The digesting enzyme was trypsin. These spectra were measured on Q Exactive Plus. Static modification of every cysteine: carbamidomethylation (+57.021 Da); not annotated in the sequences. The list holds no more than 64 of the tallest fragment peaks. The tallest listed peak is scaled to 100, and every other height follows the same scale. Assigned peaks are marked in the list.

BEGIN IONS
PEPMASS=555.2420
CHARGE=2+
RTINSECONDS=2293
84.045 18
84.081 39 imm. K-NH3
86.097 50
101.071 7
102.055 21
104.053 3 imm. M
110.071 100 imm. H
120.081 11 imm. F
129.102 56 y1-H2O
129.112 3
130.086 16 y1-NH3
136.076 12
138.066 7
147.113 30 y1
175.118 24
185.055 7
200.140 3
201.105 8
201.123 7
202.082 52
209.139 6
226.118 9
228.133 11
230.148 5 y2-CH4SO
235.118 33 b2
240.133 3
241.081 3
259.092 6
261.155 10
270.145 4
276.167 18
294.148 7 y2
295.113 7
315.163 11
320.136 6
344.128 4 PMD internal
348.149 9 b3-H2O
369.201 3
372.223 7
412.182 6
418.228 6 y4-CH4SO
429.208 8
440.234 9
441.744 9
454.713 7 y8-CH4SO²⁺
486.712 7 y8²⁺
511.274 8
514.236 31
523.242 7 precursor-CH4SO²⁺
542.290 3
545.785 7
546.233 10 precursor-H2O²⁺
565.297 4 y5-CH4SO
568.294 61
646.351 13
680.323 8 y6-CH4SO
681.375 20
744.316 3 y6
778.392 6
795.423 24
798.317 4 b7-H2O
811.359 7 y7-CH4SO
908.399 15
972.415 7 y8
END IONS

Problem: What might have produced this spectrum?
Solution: HPMDFSTM[Oxidation]K - very strong, 99%

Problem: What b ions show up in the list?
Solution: b2.

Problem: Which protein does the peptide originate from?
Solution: Bromodomain-containing protein 7 (Brd7, O88665), residues 174 to 182.

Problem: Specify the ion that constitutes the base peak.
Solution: Assignment for m/z 110.071: imm. H, i.e. the immonium ion of histidine.

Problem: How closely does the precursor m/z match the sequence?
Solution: By calculation the m/z is 555.2414, which means an error of +1.2 ppm.